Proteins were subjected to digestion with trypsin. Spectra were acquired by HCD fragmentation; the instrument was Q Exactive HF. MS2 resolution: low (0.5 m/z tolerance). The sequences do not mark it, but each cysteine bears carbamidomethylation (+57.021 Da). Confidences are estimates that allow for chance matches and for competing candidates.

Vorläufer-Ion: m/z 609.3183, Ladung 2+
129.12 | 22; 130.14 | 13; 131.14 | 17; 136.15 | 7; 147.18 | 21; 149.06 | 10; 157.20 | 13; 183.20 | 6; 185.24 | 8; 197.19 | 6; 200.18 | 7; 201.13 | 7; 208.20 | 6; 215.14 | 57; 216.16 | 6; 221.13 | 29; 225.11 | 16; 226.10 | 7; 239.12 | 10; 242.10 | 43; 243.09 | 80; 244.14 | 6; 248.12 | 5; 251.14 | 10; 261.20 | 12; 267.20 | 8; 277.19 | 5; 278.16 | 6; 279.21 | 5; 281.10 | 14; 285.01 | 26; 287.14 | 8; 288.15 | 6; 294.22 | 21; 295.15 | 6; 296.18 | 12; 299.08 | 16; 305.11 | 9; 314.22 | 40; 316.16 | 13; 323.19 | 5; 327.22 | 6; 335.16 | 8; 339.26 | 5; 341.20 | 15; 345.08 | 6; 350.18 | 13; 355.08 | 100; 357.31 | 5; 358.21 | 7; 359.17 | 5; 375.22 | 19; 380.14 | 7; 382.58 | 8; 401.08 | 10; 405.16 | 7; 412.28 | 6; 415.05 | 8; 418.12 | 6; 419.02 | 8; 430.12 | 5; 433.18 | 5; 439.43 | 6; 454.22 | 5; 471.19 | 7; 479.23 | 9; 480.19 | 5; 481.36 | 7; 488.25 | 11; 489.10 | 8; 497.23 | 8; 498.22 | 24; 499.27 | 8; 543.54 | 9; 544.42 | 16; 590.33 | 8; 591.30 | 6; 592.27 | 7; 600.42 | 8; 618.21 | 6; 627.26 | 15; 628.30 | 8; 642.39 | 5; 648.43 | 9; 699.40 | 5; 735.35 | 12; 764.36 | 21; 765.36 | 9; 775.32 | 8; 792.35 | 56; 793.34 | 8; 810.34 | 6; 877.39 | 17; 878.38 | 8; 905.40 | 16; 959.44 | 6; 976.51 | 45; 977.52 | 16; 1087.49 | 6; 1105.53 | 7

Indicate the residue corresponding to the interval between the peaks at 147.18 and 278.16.
The gap comes to 130.98. The residue that fits is methionine (M), residue mass 131.04.

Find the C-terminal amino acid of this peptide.
Lysine, symbol K.

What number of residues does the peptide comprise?
Residue count: 10.

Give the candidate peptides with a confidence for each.
1. IQVLHEYGMK (0.99)

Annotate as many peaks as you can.
y1-H2O 129.12
imm. Y 136.15
y1 147.18
b2-NH3 225.11
b2 242.10
y2-NH3 261.20
y2 278.16
b5²⁺ 296.18
y5²⁺ 314.22
b3-H2O 323.19
y3 335.16
b3 341.20
b4 454.22
y4 498.22
y4 iso1 499.27
b5 591.30
precursor-H2O²⁺ 600.42
y5 627.26
y6 764.36
y6 iso1 765.36
y7 877.39
y7 iso1 878.38
y8-NH3 959.44
y8 976.51
y8 iso1 977.52
y9-NH3 1087.49

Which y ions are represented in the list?
y1, y2, y3, y4, y5, y6, y7 and y8.